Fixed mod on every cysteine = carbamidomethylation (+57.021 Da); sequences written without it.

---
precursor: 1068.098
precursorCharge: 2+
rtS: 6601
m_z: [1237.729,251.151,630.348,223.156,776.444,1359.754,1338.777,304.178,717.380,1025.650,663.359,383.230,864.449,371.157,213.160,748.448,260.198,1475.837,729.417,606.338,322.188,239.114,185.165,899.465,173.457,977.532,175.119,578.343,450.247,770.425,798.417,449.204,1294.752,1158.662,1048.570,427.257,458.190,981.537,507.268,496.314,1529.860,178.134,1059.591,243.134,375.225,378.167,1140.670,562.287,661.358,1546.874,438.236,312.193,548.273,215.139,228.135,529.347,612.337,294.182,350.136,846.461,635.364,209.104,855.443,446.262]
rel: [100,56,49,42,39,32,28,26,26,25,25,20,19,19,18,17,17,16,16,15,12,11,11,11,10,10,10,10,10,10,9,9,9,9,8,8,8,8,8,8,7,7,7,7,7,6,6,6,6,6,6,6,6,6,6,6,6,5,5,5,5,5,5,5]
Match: HLAQGVGIPTLAIFSPSADLK (0.99)
Formula: C98H159N25O28
Calculated mass: 2134.1786 Da
Intensity explained: 57%
Bonds covered: 15 of 20
Stretches of unproven order: H1-L2, P9-L11, P16-S17, L20-K21
Fragment assignments:
mz,ion
260.198,y2
375.225,y3
446.262,y4
630.348,y6
717.380,y7
864.449,y8
977.532,y9
1048.570,y10
1359.754,y13
1529.860,y15
251.151,b2
322.188,b3
450.247,b4
507.268,b5
606.338,b6
663.359,b7
776.444,b8
1158.662,b12
612.337,y6-18
304.178,b3-18
223.156,a2
578.343,a6
635.364,a7
748.448,a8
1059.591,precursor-17^2+
215.139,internal TL
294.182,internal IPT-18
312.193,internal IPT
371.157,internal PSAD
383.230,internal PTLA
496.314,internal PTLAI
Looks chimeric with: VIVDYAHTPDALVNVIVAAR, 2+, precursor 1068.60. Ions: y1 175.119, b2 213.160, b4 427.257, y5 529.347, b6 661.358, b7 798.417, b8 899.465, y10 1025.650, y11 1140.670, y12 1237.729, y13 1338.777, y14 1475.837, y15 1546.874

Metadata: Taxon: Fusobacterium nucleatum subsp. nucleatum ATCC 23726. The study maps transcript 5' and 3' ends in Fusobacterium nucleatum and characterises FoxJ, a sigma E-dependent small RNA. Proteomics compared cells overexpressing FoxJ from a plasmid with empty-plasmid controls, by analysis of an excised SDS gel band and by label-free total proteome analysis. The sample: strain: ATCC 23726; material: cells; genome: NZ_CP028109.1. The enzyme used for digestion was trypsin. Instrument: Orbitrap Fusion, HCD.